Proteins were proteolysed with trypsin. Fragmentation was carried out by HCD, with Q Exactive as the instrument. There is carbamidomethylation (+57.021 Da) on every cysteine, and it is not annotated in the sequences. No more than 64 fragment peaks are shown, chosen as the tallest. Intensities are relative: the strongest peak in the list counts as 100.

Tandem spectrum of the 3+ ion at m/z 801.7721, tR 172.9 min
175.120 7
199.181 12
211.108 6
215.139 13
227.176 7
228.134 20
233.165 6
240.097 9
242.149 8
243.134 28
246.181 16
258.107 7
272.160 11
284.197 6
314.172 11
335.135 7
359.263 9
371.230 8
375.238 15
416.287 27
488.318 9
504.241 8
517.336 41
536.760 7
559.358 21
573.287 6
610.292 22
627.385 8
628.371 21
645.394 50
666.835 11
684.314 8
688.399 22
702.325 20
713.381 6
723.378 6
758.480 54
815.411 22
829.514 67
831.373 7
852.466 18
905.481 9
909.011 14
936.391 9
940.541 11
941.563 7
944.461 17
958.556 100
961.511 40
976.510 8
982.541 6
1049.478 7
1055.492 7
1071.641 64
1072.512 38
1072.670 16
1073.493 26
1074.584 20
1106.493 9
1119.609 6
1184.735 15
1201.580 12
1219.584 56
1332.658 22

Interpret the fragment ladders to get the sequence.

In neutral form, the 3+ precursor at m/z 801.7721 has a mass of 2402.294 Da.

y series from the C-terminal end, starting value H2O + H+ (19.018):
y2 246.181: +227.163 = a gap that could be K + V
y3 359.263: +113.082 = L/I
y4 416.287: +57.024 = G
y5 517.336: +101.049 = T
y6 645.394: +128.058 = Q
y7 758.480: +113.086 = L/I
y8 829.514: +71.034 = A
y9 958.556: +129.042 = E
y10 1071.641: +113.085 = L/I
y11 1184.735: +113.094 = L/I
Remainder from the last y ion to MH+: 1218.57 = a gap, not read here

From the N-terminus, the b series, with one proton (1.007) as its origin:
b 284.197: +283.190 = a gap, not read here
b 371.230: +87.033 = S
b 573.287: +202.057 = a gap that could be D + S
b 702.325: +129.038 = E
b 815.411: +113.086 = L/I
b 944.461: +129.050 = E
b 1072.512: +128.051 = Q
b 1219.584: +147.072 = F
b 1332.658: +113.074 = L/I

Combined: (283.190 Da)S(202.057 Da)ELEQFLLEALQTGL(227.163 Da). These steps give only the mass of each gap. Each L may be isoleucine.

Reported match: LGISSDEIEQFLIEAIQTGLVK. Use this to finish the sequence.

- LGI: calculated 283.190, observed 283.190
- SD: calculated 202.059, observed 202.057
- VK: calculated 227.163, observed 227.163
Its calculated mass is 2402.294 Da, and the precursor gives 2402.294.

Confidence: high
Interpreted peaks:
246.181  y2
359.263  y3
416.287  y4
517.336  y5
645.394  y6
758.480  y7
829.514  y8
958.556  y9
1071.641  y10
1184.735  y11
284.197  b3
371.230  b4
573.287  b6
702.325  b7
815.411  b8
944.461  b9
1072.512  b10
1219.584  b11
1332.658  b12
627.385  y6-H2O
628.371  y6-NH3
940.541  y9-H2O
684.314  b7-H2O
1055.492  b10-NH3
1201.580  b11-H2O
199.181  internal LI-CO
215.139  internal EI-CO
227.176  internal LI
240.097  internal EQ-H2O
242.149  internal IQ
243.134  internal EI
258.107  internal EQ
272.160  internal TGL
314.172  internal IEA